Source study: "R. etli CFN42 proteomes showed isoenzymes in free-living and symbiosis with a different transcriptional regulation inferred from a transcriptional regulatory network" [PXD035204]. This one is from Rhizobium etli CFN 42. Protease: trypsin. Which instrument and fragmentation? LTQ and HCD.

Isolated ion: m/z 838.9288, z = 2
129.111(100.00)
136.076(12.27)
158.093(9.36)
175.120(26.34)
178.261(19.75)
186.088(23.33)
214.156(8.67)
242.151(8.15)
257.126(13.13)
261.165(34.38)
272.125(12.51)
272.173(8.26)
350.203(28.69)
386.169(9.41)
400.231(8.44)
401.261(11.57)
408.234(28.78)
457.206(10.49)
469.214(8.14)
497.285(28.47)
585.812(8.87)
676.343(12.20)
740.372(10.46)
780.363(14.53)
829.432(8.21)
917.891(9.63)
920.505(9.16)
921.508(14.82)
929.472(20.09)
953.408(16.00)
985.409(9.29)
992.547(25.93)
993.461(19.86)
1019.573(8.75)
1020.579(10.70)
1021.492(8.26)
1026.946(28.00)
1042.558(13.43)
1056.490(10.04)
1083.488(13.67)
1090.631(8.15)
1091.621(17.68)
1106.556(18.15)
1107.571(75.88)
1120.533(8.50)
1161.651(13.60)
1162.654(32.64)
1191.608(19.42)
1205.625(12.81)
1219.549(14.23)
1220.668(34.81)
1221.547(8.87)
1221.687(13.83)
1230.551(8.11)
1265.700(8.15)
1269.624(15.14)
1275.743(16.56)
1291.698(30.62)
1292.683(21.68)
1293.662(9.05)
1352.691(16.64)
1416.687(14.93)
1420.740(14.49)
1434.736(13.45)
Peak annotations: 1107.571 -> y9 | 1220.668 -> y10 | 1291.698 -> y11 | 175.120 -> y1 | 992.547 -> y8 | 186.088 -> b2 | 1420.740 -> y12 | 257.126 -> b3 | 272.125 -> int(AAE) | 136.076 -> imm. Y | 457.206 -> b5 | 386.169 -> b4 | 158.093 -> a2
Leading candidate: NAAEALN(+0.98)GLELYIER, probability 0.99
PTMs: deamidation on N7; Molecular formula: C73H117N19O26; Theoretical neutral mass: 1675.8417 Da; Explained intensity: 26%; Source protein: Ribosome maturation factor RimM (rimM, Q2K381); Protein's organism: Rhizobium etli